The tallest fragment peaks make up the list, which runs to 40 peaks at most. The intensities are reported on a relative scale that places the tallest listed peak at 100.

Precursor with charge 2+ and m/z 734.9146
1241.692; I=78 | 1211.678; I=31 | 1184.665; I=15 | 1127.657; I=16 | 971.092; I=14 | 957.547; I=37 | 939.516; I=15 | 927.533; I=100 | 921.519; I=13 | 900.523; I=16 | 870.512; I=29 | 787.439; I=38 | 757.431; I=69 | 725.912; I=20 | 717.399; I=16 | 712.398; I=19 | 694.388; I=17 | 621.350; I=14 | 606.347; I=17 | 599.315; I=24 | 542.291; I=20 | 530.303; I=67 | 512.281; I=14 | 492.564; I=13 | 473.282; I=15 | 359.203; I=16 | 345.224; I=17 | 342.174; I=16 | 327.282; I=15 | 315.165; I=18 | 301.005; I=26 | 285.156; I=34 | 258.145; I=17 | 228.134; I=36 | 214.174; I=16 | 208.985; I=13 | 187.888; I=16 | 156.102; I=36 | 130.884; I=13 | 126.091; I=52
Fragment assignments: nothing assigned
Candidate sequences: no confident match

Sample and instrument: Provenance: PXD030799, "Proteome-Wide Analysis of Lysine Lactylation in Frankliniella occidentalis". Derived from Frankliniella sp. BIOUG14947-G11. Sample conditions: material: whole insect; extract: anti-lactyllysine immunoaffinity enrichment. Proteolytic enzyme: trypsin. MS/MS on Q Exactive HF, fragmentation by HCD.